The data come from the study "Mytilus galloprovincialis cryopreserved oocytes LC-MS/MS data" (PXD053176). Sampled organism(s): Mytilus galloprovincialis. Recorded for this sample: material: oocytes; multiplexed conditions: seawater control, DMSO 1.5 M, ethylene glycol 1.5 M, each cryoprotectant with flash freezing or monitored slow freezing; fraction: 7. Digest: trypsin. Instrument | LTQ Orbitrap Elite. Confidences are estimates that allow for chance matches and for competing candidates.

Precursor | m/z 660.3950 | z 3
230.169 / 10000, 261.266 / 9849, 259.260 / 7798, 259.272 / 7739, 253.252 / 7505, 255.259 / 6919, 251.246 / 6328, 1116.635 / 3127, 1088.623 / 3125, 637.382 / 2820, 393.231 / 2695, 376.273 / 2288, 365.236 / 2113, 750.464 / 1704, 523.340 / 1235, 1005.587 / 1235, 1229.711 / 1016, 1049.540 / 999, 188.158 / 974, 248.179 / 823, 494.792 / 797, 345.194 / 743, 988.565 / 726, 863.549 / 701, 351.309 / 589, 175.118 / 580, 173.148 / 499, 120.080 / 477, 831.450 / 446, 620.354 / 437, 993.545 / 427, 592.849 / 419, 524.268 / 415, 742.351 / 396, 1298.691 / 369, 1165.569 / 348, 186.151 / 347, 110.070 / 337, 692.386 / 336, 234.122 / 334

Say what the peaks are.
230.169 whole tag, 1116.635 b6, 1088.623 y7-NH3, 637.382 y3, 376.273 y1, 750.464 y4, 523.340 y2, 1229.711 b7, 494.792 b5++, 345.194 b1, 988.565 b5, 863.549 y5, 120.080 Imm-F, 620.354 y3-NH3

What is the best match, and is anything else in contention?
#1 (tmt)-DK(tmt)ATNQLLNFK(tmt) (prob. 99%)

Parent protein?
Catalase (MGAL_10B022940, A0A8B6DVY1), residues 5 to 15.